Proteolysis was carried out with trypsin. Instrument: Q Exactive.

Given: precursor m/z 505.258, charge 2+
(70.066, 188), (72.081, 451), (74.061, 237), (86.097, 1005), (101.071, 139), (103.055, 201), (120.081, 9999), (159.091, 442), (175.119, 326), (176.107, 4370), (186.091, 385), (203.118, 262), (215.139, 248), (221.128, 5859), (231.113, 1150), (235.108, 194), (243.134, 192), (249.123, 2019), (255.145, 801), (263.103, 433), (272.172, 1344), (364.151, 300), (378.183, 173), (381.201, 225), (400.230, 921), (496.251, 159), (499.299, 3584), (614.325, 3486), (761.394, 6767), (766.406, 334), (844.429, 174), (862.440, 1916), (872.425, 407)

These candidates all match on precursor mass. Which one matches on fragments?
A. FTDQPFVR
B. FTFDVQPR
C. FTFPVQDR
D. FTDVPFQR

B, which is FTFDVQPR. Counting the matched b and y ions gives 6 for A, 9 for B, 6 for C and 6 for D.

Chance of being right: 99%
Marked peaks:
| m/z | ion |
|---|---|
| 70.066 | immonium P |
| 72.081 | immonium V |
| 74.061 | immonium T |
| 101.071 | immonium Q |
| 120.081 | immonium F |
| 175.119 | y1 |
| 221.128 | a2 |
| 231.113 | b2-H2O |
| 235.108 | internal FD-CO |
| 249.123 | b2 |
| 255.145 | y2-NH3 |
| 263.103 | internal FD |
| 272.172 | y2 |
| 364.151 | internal TFD |
| 378.183 | b3-H2O |
| 381.201 | y6++ |
| 400.230 | y3 |
| 496.251 | prec-H2O++ |
| 499.299 | y4 |
| 614.325 | y5 |
| 761.394 | y6 |
| 844.429 | y7-H2O |
| 862.440 | y7 |